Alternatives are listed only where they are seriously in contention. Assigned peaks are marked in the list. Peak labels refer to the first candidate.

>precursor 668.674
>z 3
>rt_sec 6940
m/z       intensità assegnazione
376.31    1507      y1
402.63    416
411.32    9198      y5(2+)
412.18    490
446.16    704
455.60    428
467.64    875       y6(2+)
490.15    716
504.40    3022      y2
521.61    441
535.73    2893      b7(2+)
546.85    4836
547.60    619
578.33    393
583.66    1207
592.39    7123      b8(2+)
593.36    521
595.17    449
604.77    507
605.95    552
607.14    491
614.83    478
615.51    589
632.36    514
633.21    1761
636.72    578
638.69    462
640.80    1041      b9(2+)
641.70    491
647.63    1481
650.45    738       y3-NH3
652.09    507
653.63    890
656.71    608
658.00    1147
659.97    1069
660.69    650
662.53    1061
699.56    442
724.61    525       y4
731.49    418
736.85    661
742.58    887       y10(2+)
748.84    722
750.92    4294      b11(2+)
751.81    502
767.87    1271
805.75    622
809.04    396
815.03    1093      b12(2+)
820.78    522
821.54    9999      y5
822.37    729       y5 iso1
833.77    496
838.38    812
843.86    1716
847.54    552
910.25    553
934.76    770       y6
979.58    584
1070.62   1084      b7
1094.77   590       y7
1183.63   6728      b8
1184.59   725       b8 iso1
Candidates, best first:
1. [TMT6plex]-GSFTC[Carbamidomethyl]QC[Carbamidomethyl]LPGYQK[TMT6plex] 99%
Modifications: a TMT 6/10/11-plex tag on the N-terminus, carbamidomethylation on C5, carbamidomethylation on C7 and a TMT 6/10/11-plex tag on K13; Monoisotopic mass: 2003.0010 Da; Matched intensity: 60%; Protein: EGF-containing fibulin-like extracellular matrix protein 1 (Efemp1, Q8BPB5); Precursor neutral mass: 2003.000 Da

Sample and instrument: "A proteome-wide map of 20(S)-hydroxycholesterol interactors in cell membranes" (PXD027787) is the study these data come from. Sample: Mus musculus. Conditions of this sample: strain: NIH3T3; material: cell lysate; extract: biotinylated 20(S)-hydroxycholesterol probe pulldown; method: TMT10plex labelling, real-time search. The digesting enzyme was trypsin. Fragmentation method: CID. Low-resolution MS/MS; allow 0.5 m/z on fragment masses.